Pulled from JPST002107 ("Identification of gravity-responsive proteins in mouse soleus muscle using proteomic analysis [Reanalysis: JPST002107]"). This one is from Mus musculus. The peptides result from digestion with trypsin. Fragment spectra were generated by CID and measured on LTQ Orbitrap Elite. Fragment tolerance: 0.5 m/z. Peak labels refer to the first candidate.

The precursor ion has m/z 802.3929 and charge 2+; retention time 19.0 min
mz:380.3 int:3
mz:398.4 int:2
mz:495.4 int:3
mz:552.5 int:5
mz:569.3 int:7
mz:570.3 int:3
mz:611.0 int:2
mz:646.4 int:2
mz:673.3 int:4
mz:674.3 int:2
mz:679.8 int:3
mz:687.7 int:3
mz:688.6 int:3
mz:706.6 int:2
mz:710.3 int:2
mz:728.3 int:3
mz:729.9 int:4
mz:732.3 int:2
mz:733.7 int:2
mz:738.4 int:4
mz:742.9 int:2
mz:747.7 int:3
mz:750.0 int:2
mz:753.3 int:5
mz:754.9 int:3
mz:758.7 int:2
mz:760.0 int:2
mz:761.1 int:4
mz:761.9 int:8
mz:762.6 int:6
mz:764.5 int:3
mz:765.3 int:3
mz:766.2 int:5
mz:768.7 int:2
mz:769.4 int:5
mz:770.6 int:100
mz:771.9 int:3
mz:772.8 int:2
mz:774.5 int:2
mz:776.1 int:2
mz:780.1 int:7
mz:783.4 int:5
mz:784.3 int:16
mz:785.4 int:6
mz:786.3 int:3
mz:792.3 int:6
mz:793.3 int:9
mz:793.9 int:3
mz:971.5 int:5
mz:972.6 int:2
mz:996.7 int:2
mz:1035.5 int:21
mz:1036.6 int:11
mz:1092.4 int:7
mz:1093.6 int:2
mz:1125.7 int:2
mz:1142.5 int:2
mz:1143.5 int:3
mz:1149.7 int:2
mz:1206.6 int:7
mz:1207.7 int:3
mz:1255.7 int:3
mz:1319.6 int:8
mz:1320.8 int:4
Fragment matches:
1035.5 → y9
1206.6 → y11
1319.6 → y12
398.4 → b3
569.3 → b5
380.3 → b3-H2O
552.5 → b5-NH3
1255.7 → b11-NH3
793.3 → precursor-H2O++
570.3 → b5 M+1
1036.6 → y9 M+1
1207.7 → y11 M+1
1320.8 → y12 M+1
Putative peptide: K(cam)VLGNPSNEEM(ox)NAK
Confidence: 35%
Next best: (cam)-KVLGNPSNEEM(ox)NAK (30%)
Same sequence; the site is what is uncertain.
Neutral mass: 1602.771 Da